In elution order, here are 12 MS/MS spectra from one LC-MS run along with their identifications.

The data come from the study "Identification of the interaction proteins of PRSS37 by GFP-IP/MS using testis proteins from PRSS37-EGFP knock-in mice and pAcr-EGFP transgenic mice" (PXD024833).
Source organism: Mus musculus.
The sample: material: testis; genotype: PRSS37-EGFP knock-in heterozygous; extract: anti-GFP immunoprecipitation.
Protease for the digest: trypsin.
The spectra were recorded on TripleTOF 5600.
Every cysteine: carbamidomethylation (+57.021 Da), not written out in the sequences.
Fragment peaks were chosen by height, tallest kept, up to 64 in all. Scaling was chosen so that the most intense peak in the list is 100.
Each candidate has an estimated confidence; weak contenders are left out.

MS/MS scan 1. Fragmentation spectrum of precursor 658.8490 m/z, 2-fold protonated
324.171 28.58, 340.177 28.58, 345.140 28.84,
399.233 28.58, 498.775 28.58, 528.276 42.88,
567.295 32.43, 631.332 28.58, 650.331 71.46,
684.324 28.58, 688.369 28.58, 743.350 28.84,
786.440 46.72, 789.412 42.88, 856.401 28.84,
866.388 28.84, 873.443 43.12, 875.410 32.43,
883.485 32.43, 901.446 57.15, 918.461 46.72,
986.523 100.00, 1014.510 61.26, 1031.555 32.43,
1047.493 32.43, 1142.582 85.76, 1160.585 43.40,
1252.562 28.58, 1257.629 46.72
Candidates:
* RLEETNASIQR [0.99]
Ion assignments: 345.140 int(ETN); 399.233 b3; 528.276 b4; 650.331 precursor-NH3(2+); 688.369 y6; 789.412 y7; 873.443 a8; 901.446 b8; 918.461 y8; 986.523 a9; 1014.510 b9; 1047.493 y9; 1142.582 b10; 1160.585 y10

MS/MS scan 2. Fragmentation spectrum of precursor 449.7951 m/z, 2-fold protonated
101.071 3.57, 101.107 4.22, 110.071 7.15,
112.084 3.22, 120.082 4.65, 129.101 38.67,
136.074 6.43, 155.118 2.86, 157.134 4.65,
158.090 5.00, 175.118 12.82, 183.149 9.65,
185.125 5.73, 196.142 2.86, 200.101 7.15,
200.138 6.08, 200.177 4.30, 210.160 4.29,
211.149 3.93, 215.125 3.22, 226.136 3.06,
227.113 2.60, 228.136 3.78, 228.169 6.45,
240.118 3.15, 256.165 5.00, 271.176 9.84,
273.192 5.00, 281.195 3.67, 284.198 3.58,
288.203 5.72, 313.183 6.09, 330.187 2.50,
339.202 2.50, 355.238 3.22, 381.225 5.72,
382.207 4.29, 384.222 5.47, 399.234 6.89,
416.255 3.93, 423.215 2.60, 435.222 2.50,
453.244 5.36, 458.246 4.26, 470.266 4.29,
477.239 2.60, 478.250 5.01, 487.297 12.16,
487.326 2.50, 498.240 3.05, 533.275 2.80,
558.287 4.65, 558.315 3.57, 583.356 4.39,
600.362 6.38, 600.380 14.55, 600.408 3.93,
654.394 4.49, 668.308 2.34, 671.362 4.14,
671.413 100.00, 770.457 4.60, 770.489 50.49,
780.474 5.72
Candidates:
* KVALAQLR [0.99]
Ion assignments: 101.071 imm. Q; 101.107 a1; 158.090 y1-NH3; 175.118 y1; 200.101 int(AQ); 200.177 a2; 210.160 b2-H2O; 228.169 b2; 256.165 int(ALA); 271.176 y2-NH3; 281.195 b3-H2O; 284.198 int(VAL); 288.203 y2; 313.183 int(LAQ); 384.222 int(ALAQ); 399.234 y3-NH3; 416.255 y3; 470.266 y4-NH3; 487.297 y4; 583.356 y5-NH3; 600.380 y5; 654.394 y6-NH3; 671.413 y6; 770.489 y7

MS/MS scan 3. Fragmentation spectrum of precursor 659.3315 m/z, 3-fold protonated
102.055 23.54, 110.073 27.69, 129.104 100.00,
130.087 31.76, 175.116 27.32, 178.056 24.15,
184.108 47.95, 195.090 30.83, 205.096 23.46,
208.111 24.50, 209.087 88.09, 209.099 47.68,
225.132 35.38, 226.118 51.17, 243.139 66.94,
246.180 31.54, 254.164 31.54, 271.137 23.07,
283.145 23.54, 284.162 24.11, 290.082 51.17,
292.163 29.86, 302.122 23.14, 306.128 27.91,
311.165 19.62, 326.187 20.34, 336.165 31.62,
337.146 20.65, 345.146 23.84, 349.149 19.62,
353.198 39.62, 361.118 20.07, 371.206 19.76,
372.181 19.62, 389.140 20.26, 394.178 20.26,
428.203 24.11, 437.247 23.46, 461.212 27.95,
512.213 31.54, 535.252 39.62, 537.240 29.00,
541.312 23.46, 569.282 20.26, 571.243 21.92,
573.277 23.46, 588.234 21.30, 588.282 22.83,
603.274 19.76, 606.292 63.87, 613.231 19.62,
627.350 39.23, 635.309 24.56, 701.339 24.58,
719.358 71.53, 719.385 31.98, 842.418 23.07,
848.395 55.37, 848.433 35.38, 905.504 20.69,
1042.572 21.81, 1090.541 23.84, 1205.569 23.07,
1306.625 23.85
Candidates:
* NKQGLETDNKELACEVK [0.99]
Ion assignments: 102.055 imm. E; 129.104 y1-H2O; 130.087 y1-NH3; 225.132 b2-H2O; 226.118 b2-NH3; 246.180 y2; 353.198 b3-H2O; 361.118 int(ACE); 371.206 b3; 535.252 y4; 541.312 b5; 588.282 y5-H2O; 606.292 y5; 719.385 y6; 848.433 y7; 1090.541 y9; 1205.569 y10; 1306.625 y11

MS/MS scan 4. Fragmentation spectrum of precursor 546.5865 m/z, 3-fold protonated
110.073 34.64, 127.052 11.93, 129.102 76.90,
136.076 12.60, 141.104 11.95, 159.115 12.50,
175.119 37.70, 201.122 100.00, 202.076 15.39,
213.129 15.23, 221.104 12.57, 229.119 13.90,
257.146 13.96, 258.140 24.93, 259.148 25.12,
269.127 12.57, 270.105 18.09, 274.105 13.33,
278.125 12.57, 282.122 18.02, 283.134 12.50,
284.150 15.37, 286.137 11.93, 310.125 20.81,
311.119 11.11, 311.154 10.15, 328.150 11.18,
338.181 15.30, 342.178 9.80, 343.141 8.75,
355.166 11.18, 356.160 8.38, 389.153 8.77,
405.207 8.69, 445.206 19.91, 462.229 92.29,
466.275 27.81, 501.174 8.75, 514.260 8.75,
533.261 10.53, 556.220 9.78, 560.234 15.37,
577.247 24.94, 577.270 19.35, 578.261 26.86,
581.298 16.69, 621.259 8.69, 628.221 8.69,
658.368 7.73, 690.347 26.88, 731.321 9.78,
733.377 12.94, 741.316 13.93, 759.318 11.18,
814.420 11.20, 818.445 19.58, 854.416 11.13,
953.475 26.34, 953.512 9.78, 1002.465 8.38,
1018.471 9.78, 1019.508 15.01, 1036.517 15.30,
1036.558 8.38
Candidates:
* DIDGHM(ox)VCLDKYR [0.99]
Ion assignments: 110.073 imm. H; 136.076 imm. Y; 175.119 y1; 201.122 a2; 229.119 b2; 286.137 int(IDG); 338.181 y2; 343.141 b6(2+); 466.275 y3; 581.298 y4; 621.259 b6-CH4SO; 854.416 y6; 953.475 y7; 1036.517 y8-CH4SO

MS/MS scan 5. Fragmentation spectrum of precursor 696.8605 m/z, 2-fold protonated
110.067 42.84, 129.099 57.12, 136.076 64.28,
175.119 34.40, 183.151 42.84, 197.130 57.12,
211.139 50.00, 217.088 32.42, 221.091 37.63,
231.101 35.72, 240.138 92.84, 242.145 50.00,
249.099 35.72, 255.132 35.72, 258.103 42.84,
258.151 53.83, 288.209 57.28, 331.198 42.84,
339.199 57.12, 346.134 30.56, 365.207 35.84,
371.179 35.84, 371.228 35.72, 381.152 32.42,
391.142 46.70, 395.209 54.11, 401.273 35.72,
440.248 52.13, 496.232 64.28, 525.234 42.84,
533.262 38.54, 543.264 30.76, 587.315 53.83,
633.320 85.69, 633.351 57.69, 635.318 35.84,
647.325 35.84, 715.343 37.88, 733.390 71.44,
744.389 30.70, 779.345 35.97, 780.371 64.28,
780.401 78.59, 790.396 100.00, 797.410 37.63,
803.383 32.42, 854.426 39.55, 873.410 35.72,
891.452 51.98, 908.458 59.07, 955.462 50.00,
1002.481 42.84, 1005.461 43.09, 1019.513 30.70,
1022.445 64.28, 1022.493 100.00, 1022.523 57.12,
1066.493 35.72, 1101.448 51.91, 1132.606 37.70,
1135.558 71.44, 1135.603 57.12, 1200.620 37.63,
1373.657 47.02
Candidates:
* EKINQFSEEIR [0.99]
Ion assignments: 175.119 y1; 240.138 b2-H2O; 371.228 b3; 633.320 y5; 780.401 y6; 908.458 y7; 1005.461 y8-NH3; 1022.493 y8; 1135.558 y9

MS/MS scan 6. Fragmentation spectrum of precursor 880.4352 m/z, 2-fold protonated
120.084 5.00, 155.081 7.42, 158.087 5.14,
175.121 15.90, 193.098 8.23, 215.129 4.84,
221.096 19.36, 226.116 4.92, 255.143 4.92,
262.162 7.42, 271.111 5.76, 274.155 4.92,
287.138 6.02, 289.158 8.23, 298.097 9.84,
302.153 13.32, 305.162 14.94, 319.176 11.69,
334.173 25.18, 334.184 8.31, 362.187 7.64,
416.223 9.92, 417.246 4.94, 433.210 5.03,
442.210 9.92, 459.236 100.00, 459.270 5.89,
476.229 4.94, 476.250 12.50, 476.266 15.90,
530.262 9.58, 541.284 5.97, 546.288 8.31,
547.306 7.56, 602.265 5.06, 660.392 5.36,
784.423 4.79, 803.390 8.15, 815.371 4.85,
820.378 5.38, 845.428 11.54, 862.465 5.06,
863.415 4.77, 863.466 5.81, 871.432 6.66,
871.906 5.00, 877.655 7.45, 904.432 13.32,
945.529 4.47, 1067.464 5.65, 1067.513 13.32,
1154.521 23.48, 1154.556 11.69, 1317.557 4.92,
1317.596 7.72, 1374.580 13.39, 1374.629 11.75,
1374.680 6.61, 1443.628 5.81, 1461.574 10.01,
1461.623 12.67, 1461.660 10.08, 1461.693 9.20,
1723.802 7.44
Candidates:
* KGISGYSYTQEELER [0.99]
Ion assignments: 175.121 y1; 287.138 y2-NH3; 417.246 y3; 546.288 y4; 803.390 y6; 871.432 precursor-H2O(2+); 871.906 precursor-NH3(2+); 904.432 y7; 1067.513 y8; 1154.521 y9; 1317.596 y10; 1374.629 y11; 1443.628 y12-H2O; 1461.660 y12

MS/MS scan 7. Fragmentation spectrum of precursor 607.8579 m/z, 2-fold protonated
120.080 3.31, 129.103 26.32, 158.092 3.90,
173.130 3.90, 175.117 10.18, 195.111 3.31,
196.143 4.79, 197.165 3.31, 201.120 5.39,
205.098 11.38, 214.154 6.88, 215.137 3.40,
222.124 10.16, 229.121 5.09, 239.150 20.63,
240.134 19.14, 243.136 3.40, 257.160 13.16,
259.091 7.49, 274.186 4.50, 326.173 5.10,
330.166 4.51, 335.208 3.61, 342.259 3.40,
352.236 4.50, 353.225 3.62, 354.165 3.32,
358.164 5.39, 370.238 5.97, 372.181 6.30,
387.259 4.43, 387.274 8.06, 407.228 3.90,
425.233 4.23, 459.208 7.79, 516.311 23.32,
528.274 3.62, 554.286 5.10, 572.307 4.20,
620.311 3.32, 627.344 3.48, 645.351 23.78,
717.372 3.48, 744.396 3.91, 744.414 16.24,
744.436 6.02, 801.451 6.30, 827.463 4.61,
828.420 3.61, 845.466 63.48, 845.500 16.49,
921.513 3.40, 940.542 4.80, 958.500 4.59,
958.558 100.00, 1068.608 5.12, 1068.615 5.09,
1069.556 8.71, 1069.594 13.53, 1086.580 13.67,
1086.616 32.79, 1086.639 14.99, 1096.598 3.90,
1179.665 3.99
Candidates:
* KQITVEELVR [0.99]
Ion assignments: 158.092 y1-NH3; 175.117 y1; 201.120 int(TV); 215.137 int(IT); 239.150 b2-H2O; 240.134 b2-NH3; 257.160 b2; 259.091 int(EE); 274.186 y2; 330.166 int(TVE); 352.236 b3-H2O; 353.225 b3-NH3; 370.238 b3; 387.274 y3; 459.208 int(TVEE); 516.311 y4; 627.344 y5-H2O; 645.351 y5; 744.436 y6; 827.463 y7-H2O; 845.466 y7; 940.542 y8-H2O; 958.558 y8; 1068.608 y9-H2O; 1069.594 y9-NH3; 1086.616 y9

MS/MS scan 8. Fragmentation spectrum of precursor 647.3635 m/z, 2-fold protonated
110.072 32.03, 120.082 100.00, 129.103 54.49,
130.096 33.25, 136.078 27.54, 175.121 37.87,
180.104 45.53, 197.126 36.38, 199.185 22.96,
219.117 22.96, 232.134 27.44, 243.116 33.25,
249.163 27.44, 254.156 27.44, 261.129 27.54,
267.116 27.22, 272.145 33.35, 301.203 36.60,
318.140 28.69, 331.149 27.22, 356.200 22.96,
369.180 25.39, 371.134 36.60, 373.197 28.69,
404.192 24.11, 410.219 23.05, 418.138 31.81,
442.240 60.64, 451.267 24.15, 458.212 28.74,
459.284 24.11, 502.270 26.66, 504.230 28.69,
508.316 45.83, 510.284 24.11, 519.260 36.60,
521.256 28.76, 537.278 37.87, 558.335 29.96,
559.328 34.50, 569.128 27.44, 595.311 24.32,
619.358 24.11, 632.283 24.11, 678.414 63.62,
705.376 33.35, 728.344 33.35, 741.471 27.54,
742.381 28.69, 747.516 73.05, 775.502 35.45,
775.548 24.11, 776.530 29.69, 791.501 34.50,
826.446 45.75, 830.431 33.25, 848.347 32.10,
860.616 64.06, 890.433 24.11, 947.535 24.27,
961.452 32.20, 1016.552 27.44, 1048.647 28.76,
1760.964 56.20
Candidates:
* IM(ox)QNIGITFIK [0.90]
Ion assignments: 120.082 imm. F; 129.103 y1-H2O; 243.116 b2-H2O; 261.129 b2; 508.316 y4; 678.414 y6; 791.501 y7

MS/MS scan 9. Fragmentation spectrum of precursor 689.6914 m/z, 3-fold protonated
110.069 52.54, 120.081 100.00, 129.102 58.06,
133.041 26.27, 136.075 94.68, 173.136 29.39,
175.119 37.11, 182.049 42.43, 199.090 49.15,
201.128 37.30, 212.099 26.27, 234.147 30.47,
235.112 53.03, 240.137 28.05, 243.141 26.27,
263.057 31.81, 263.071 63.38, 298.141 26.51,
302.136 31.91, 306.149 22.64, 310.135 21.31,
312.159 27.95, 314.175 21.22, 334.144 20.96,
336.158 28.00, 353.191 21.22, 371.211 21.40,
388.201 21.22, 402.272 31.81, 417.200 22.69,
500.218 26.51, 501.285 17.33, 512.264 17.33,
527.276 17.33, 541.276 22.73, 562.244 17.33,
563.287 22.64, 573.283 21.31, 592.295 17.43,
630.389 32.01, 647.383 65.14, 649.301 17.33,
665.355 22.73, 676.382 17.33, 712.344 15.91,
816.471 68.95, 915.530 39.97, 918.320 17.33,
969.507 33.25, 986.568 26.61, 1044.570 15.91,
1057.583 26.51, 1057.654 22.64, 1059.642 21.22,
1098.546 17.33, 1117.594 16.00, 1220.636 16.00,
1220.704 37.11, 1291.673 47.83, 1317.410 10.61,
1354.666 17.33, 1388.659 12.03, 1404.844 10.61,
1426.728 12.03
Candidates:
* DM(ox)VTAEIAYAAVGEIDKVR [0.90]
Ion assignments: 136.075 imm. Y; 175.119 y1; 263.071 b2; 298.141 b3-CH4SO; 302.136 int(TAE); 314.175 int(AEI); 334.144 a3; 371.211 y6-H2O(2+); 630.389 y5; 816.471 y7; 915.530 y8; 986.568 y9; 1057.583 y10

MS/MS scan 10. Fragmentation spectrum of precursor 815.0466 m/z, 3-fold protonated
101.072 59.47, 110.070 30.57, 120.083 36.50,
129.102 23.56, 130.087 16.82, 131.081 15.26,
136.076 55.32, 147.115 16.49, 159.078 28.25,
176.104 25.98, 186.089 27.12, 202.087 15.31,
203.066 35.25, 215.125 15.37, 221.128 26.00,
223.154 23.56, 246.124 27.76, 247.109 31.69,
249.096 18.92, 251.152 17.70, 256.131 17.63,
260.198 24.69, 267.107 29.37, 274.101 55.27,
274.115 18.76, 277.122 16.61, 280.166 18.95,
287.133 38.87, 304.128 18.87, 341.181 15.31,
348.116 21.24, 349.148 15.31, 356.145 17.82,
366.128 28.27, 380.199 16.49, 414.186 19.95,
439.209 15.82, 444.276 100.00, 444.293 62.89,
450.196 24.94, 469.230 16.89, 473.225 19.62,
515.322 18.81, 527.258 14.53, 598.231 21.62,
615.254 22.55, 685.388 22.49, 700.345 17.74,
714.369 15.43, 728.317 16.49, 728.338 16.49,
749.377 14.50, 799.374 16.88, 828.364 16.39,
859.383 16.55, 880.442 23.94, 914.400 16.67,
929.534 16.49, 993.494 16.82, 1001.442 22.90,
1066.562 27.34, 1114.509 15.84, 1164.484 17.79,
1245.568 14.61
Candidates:
* TGQYSDAINSFEHIMSM(ox)APSLK [0.85]
* TGQYSDAINSFEHIM(ox)SMAPSLK [0.05]
Ion assignments, assuming the first: 101.072 imm. Q; 110.070 imm. H; 120.083 imm. F; 129.102 y1-H2O; 130.087 y1-NH3; 131.081 a2; 136.076 imm. Y; 147.115 y1; 159.078 b2; 256.131 int(APS); 260.198 y2; 274.101 int(SDA); 287.133 b3; 348.116 int(YSD-H2O); 349.148 int(GQY); 366.128 int(YSD); 444.276 y4; 450.196 b4; 515.322 y5; 527.258 int(FEHI); 685.388 y7-CH4SO; 749.377 y7; 880.442 y8; 993.494 y9

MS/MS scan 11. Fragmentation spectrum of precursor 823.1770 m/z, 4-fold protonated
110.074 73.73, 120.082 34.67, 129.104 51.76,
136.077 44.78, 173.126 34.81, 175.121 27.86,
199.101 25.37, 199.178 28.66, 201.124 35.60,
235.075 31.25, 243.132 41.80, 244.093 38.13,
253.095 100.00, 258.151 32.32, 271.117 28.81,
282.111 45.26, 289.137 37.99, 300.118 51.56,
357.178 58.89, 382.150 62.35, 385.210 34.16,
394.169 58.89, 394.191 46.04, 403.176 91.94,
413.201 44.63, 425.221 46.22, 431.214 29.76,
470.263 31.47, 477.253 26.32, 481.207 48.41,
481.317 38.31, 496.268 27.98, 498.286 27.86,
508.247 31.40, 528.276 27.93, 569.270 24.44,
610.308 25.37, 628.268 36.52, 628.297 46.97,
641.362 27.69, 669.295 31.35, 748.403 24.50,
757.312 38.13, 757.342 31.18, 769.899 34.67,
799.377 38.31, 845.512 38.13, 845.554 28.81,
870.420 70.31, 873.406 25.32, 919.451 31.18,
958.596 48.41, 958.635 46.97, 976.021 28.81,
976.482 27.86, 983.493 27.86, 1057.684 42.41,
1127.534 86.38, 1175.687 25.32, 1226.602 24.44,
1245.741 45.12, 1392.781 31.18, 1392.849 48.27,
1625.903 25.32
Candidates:
* CKNPGELVNGKVEIPSDLLVGSIIEFSCSK [0.90]
Ion assignments: 120.082 imm. F; 271.117 b2-H2O; 289.137 b2; 300.118 int(PSD); 394.169 y3; 403.176 b3; 413.201 int(IPSD); 481.207 y4; 628.268 y5; 757.312 y6; 769.899 b14(2+); 799.377 b7; 870.420 y7; 919.451 b17(2+); 983.493 y8; 1127.534 y10; 1226.602 y11

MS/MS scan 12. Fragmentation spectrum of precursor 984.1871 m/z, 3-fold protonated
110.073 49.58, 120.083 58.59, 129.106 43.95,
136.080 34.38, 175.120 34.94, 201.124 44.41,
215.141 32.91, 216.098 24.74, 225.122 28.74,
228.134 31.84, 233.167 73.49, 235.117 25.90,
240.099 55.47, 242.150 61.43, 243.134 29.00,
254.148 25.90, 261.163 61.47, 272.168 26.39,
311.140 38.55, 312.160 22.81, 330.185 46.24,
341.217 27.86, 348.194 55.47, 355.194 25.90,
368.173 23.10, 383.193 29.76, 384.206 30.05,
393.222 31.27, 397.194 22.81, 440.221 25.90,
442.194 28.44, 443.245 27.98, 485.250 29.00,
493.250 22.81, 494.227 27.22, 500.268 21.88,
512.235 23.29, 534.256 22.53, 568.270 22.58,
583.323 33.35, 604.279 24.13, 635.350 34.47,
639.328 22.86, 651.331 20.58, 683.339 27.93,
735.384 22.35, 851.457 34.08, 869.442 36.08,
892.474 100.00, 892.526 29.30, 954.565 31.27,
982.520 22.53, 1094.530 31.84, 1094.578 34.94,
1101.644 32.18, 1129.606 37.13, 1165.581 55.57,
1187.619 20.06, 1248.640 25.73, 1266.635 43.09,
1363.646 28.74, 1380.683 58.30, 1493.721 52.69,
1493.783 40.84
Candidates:
* LFSLEQQASILQVLNTASDKELEAFR [0.90]
Ion assignments: 120.083 imm. F; 175.120 y1; 233.167 a2; 261.163 b2; 330.185 b3-H2O; 341.217 int(LQV); 348.194 b3; 393.222 y3; 635.350 y5; 892.474 y7; 1094.530 y9; 1165.581 y10; 1248.640 y11-H2O; 1266.635 y11; 1363.646 y12-NH3; 1380.683 y12; 1493.783 y13